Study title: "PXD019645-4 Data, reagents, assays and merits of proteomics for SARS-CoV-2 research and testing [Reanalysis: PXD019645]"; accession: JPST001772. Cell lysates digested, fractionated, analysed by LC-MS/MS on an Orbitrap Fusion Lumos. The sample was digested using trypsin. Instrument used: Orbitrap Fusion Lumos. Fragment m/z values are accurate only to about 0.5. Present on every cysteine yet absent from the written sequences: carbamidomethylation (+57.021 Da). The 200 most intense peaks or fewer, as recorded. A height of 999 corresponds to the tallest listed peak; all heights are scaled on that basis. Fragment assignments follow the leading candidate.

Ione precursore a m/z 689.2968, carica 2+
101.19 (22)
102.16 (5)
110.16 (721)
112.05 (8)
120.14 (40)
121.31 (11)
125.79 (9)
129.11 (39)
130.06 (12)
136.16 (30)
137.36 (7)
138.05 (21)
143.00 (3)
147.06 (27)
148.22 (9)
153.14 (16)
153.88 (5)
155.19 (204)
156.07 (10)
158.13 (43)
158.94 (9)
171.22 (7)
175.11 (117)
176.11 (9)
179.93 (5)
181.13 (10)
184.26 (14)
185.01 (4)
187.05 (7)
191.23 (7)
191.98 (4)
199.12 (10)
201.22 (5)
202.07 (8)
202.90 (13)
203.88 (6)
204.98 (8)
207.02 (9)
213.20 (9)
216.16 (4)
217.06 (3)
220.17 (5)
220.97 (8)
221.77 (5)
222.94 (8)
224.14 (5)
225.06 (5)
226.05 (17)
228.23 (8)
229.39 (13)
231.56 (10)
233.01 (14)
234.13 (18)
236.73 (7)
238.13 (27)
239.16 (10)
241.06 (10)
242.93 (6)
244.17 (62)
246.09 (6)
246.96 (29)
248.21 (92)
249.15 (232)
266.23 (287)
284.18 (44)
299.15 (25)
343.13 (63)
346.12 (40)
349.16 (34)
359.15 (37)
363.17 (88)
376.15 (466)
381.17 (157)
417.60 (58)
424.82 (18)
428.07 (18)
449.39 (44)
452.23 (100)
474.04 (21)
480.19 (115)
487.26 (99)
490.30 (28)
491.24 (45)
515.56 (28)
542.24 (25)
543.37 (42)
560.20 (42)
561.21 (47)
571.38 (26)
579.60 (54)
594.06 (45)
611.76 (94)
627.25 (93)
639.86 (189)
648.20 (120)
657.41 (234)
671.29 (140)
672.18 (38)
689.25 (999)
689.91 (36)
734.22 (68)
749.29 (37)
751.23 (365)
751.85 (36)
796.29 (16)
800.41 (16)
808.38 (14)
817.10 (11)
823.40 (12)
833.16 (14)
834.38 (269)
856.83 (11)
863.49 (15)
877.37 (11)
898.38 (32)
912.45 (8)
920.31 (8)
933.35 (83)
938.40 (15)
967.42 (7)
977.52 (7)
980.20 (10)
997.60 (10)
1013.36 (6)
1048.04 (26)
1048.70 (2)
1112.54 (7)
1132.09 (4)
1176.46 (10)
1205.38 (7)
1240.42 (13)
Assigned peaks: 175.11 y1 +R, 376.15 y3 +SN, 491.24 y4 +D, 751.23 y6 +PY, 898.38 y7 +M[Oxidation], 266.23 b2 +HQ, 381.17 b3 +D, 480.19 b4 +V, 627.25 b5 +M[Oxidation], 158.13 y1-NH3, 359.15 y3-NH3, 734.22 y6-NH3, 611.76 y10-H2O^2+, 248.21 b2-H2O, 249.15 b2-NH3, 363.17 b3-H2O, 238.13 a2, 452.23 a4, 136.16 imm Y
Sequence: HQDVM[Oxidation]PYDSNR
Certainty: 0.99
Mods: oxidation on M5; Chemical formula: C56H84N18O21S; Calculated monoisotopic mass: 1376.5779 Da; Explained intensity: 34%